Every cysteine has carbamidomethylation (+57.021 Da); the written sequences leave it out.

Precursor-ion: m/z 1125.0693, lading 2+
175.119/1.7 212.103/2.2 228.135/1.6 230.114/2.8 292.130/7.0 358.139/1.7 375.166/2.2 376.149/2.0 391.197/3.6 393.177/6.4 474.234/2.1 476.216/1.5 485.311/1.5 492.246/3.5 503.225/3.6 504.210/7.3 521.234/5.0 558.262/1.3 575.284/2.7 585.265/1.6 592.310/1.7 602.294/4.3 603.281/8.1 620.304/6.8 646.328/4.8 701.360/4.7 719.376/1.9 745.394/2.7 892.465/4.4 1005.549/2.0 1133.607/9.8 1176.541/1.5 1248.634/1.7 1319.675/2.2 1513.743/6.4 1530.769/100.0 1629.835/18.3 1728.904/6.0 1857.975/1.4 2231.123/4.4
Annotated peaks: 175.119 y1, 212.103 b2-H2O, 228.135 int. QV, 230.114 b2, 292.130 int. YQ, 375.166 b3-H2O, 376.149 b3-NH3, 391.197 int. YQV, 393.177 b3, 492.246 int. TYQV, 503.225 b4-H2O, 504.210 b4-NH3, 521.234 b4, 592.310 a5, 602.294 b5-H2O, 603.281 b5-NH3, 620.304 b5, 646.328 y5, 701.360 b6-H2O, 719.376 b6, 745.394 y6, 892.465 y7, 1005.549 y8, 1133.607 y9, 1248.634 y10, 1319.675 y11, 1513.743 y13-NH3, 1530.769 y13, 1629.835 y14, 1728.904 y15
Assignment: QTYQVVPNADQLFVNQQTR
Assignment confidence: 99%
Could also be: n/a
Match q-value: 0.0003
Precursor neutral mass: 2248.124 Da
Order not fixed by the main ion series: Q1-T2, P7-N8, N15-T18

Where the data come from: The origin of the sample is Streptomyces rimosus subsp. rimosus. Recorded for this sample: material: cells. Cleavage enzyme: trypsin. Mass spectrometer used: Q Exactive HF. The peak lists were processed by MaxQuant, which moves fragments of known charge to their 1+ m/z.